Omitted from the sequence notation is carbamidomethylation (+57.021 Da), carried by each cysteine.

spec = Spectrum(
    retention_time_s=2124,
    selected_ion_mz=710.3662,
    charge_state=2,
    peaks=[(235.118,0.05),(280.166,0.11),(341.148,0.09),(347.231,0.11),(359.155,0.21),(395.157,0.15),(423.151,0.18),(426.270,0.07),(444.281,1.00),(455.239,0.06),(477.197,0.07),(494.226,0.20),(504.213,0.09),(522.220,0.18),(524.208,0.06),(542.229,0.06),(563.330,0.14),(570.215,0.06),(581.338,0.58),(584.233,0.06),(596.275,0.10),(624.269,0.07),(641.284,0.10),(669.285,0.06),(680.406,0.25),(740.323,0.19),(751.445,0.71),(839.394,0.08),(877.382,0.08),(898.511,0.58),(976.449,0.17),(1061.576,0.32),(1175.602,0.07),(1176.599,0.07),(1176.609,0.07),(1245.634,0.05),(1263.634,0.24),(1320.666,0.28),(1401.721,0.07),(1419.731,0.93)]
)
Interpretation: VGSDYFAVHPTVK
Estimated confidence: 0.99
Next best: none
Modifications: none
Molecular formula: C66H98N16O19
Theoretical neutral mass: 1418.7194 Da
Share of listed intensity explained: 86%
Protein's organism: Caulobacter vibrioides
Observed mass: 1418.718 Da
Assigned peaks:
444.281 y4
1419.731 parent
751.445 y7
898.511 y8
581.338 y5
1061.576 y9
1320.666 y12
680.406 y6
1263.634 y11
359.155 b4
494.226 a5
740.323 b7
423.151 int GSDY
522.220 b5
976.449 b9
563.330 y5-H2O
347.231 y3
504.213 b5-H2O
341.148 b4-H2O
839.394 b8
426.270 y4-H2O
1176.609 y10
455.239 int FAVH
669.285 b6
235.118 int HP
1245.634 y11-H2O

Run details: The sample was obtained from Caulobacter vibrioides NA1000. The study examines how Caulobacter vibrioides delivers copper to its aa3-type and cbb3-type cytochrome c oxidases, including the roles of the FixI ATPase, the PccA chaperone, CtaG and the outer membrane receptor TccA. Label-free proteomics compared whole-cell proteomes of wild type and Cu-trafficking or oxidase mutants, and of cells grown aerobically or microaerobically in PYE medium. Conditions of this sample: strain: NA1000; material: whole cells. Cleavage enzyme: trypsin. Instrument of acquisition: timsTOF Pro.